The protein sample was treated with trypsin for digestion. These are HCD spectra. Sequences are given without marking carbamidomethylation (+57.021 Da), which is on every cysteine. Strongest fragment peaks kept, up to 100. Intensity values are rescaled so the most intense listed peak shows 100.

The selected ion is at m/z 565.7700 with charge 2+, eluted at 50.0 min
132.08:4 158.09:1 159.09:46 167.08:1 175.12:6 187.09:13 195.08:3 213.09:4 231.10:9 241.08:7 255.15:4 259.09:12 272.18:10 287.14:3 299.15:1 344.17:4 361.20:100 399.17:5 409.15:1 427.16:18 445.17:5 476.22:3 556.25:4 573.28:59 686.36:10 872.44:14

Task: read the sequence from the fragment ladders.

The precursor m/z of 565.7700 at charge 2+ translates to a neutral mass of 1129.525 Da.

y ions: C-terminus first, starting mass water plus a proton (19.018):
y1 175.12: +156.10 = R
y2 361.20: +186.08 = W
y3 476.22: +115.02 = D
y4 573.28: +97.06 = P
y5 686.36: +113.08 = L/I
y6 872.44: +186.08 = W
Last y -> MH+ (whole peptide): 258.09 = possibly E + E

We read the b series from the N-terminus, starting from a proton (1.007):
b2 259.09: +258.08 = possibly E + E
b3 445.17: +186.08 = W

Sequence with mass gaps: <gap 258.08>WLPDWR. Any L could be I.

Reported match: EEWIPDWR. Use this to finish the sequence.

Gap 258.08 -> EE (258.085)
Calculated mass 1129.519 Da; observed 1129.525 Da.

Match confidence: 99%
Annotated peaks:
- 158.09: y1-NH3
- 159.09: Imm-W
- 175.12: y1
- 213.09: int PD
- 231.10: a2
- 241.08: b2-H2O
- 259.09: b2
- 287.14: y4^2
- 344.17: y2-NH3
- 361.20: y2
- 399.17: int PDW
- 427.16: b3-H2O
- 445.17: b3
- 476.22: y3
- 556.25: y4-NH3
- 573.28: y4
- 686.36: y5
- 872.44: y6